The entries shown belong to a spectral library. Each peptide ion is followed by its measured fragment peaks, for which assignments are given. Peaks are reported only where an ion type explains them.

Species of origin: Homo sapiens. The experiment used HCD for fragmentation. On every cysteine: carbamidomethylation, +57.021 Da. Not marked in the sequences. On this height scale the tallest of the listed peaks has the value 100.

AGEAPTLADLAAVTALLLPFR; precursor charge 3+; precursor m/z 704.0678
173.093   8% [internal TA]
175.119   30% [y1+]
201.086   12% [internal EA]
201.123   17% [internal VT]
258.108   45% [b3+]
329.146   25% [b4+]
419.240   77% [y3+]
532.326   100% [y4+]
645.408   87% [y5+]
758.492   71% [y6+]
826.394   13% [b9+]
829.528   47% [y7+]
930.580   73% [y8+]
939.474   20% [b10+]
1010.518   25% [b11+]
1029.646   11% [y9+]
1081.553   32% [b12+]
1100.688   12% [y10+]
Posterior probability: 99%

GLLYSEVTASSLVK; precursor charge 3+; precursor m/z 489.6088
129.102   13% [y1-H2O+]
136.076   57% [imm Y]
143.118   100% [a2+]
145.097   13% [internal TA-CO]
147.113   17% [y1+]
171.113   28% [b2+]
173.092   11% [internal TA]
201.123   12% [internal VT]
217.082   15% [internal SE]
246.181   19% [y2+]
249.160   37% [internal LY-CO]
270.144   19% [internal SSL-H2O]
277.154   10% [internal LY]
284.196   19% [b3+]
288.155   10% [internal SSL]
359.264   9% [y3+]
362.134   10% [internal YSE-H2O]
380.145   8% [internal YSE]
446.297   9% [y4+]
533.330   53% [y5+]
604.365   51% [y6+]
687.401   8% [y7-H2O+]
705.414   73% [y7+]
786.469   10% [y8-H2O+]
804.479   19% [y8+]
1020.562   24% [y10+]
Posterior probability: 99%

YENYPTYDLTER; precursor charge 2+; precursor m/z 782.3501
136.075   71% [imm Y]
175.118   16% [y1+]
215.139   5% [internal LT]
226.082   4% [internal EN-H2O]
244.093   7% [internal EN]
250.118   22% [internal NY-CO]
265.117   30% [a2+]
278.113   4% [internal NY]
293.112   45% [b2+]
407.155   36% [b3+]
477.194   5% [internal PTYD]
497.745   7% [y8++]
518.293   17% [y4+]
542.221   6% [a4+]
570.214   4% [b4+]
633.318   7% [y5+]
796.381   7% [y6+]
897.430   11% [y7+]
976.468   5% [y8-H2O+]
994.480   100% [y8+]
1157.545   9% [y9+]
1271.591   9% [y10+]
Posterior probability: 99%